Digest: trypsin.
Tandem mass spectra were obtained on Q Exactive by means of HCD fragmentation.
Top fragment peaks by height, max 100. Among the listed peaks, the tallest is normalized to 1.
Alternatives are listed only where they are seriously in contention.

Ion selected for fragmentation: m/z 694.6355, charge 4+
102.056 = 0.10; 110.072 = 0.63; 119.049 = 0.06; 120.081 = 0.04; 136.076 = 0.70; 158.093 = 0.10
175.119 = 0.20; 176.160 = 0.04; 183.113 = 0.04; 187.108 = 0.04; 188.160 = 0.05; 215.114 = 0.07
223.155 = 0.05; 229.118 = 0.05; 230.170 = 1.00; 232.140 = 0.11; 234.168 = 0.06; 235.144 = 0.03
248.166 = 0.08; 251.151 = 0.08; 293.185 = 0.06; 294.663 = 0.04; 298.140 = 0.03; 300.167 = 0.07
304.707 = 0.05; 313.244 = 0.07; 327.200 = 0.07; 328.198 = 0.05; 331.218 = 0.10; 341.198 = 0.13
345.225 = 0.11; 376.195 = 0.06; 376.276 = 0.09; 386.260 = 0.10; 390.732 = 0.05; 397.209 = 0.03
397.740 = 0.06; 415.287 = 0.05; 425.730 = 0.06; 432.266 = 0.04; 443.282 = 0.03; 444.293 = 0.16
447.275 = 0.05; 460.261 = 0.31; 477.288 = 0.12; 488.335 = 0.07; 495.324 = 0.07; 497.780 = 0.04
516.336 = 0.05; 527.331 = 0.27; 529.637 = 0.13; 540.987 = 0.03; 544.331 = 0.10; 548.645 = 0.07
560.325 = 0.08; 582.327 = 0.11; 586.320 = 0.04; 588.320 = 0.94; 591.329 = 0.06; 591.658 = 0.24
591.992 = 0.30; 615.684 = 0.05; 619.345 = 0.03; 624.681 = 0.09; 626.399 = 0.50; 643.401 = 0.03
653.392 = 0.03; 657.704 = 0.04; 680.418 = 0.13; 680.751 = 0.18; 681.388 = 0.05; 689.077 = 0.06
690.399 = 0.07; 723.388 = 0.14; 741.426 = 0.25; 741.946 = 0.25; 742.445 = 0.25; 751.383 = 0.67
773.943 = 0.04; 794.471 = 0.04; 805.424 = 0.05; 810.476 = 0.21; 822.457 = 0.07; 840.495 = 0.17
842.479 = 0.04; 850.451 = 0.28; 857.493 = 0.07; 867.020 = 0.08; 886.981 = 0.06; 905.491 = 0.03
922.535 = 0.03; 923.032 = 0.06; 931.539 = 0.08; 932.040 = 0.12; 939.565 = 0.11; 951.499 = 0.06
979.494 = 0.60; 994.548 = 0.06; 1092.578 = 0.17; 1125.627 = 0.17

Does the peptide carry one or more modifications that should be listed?
Yes; a TMT 6/10/11-plex tag on the N-terminus, a TMT 6/10/11-plex tag on K9 and oxidation on M16.

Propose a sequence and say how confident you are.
{"[TMT6plex]-TEQYVELHK[TMT6plex]GEVVDVM[Oxidation]VIGR": 0.99}

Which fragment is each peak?
230.170 -> intact tag | 588.320 -> b3 | 136.076 -> imm Y | 751.383 -> b4 | 110.072 -> imm H | 979.494 -> b6 | 626.399 -> y6-64 | 460.261 -> b2 | 591.992 -> b11^3 M+1 | 850.451 -> b5 | 527.331 -> y5-64 | 741.426 -> y7-64 | 742.445 -> y12-64^2 M+1 | 741.946 -> y12-64^2 | 591.658 -> b11^3 | 810.476 -> y13-64^2 | 175.119 -> y1 | 1125.627 -> y11-64 | 1092.578 -> b7 | 840.495 -> y8-64 | 444.293 -> y4 | 723.388 -> a4 | 529.637 -> b9^3 | 345.225 -> y3 | 939.565 -> y9-64 | 232.140 -> y2 | 544.331 -> int K[TMT6plex]GE | 331.218 -> b1 | 102.056 -> imm E | 158.093 -> y1-17 | 624.681 -> b12^3 | 251.151 -> int LH | 560.325 -> a3 | 690.399 -> y6 | 495.324 -> int HK[TMT6plex] | 548.645 -> b10^3 | 215.114 -> y2-17 | 822.457 -> b10^2 | 951.499 -> a6 | 886.981 -> b11^2 | 591.329 -> y5 | 415.287 -> int K[TMT6plex]G | 681.388 -> int HK[TMT6plex]GE | 328.198 -> y3-17 | 229.118 -> int VE | 223.155 -> int LH-28 | 805.424 -> y7 | 773.943 -> y12^2 | 432.266 -> a2 | 657.704 -> b13^3 | 842.479 -> y13^2 | 643.401 -> int K[TMT6plex]GEV

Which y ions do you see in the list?
y1, y2, y3, y4, y5, y6, y7, y12 and y13.

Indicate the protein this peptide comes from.
Gephyrin (Gphn, Q8BUV3), residues 749 to 768.